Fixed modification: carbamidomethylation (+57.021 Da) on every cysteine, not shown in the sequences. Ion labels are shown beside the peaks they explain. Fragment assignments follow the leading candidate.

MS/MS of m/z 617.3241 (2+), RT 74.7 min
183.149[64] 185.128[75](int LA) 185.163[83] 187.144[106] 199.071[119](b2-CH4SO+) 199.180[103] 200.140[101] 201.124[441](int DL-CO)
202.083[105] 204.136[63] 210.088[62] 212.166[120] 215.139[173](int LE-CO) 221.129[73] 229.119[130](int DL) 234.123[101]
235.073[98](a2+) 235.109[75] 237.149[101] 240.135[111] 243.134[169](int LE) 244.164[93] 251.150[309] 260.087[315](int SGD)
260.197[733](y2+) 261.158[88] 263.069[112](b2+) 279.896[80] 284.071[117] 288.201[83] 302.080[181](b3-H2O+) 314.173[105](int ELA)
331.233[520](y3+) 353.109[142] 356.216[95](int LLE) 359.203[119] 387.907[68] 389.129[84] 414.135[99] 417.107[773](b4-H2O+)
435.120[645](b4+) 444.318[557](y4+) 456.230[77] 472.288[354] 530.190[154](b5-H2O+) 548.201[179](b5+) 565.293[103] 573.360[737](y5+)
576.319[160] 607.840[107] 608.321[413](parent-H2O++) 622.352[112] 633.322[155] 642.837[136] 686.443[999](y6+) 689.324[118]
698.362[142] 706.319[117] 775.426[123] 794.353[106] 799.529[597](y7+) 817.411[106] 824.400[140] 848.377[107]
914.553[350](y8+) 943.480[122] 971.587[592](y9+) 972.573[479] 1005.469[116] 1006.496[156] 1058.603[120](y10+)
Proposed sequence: [Formyl]-M[Oxidation]SGDLLELALK
Reliability: 0.60
Competing matches: M[Oxidation]S[Formyl]GDLLELALK (confidence 0.30)
Positional isomers that this scan does not fully resolve.
Protein match: Proprotein convertase subtilisin/kexin type 9 (PCSK9, Q8NBP7)
Position in protein: 126-136
Protein's organism: Homo sapiens
Observed mass: 1232.634 Da

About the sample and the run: This one is from Homo sapiens. Sample details: health: colorectal cancer. Cleaved with trypsin. Instrument: Q Exactive; fragmentation: HCD.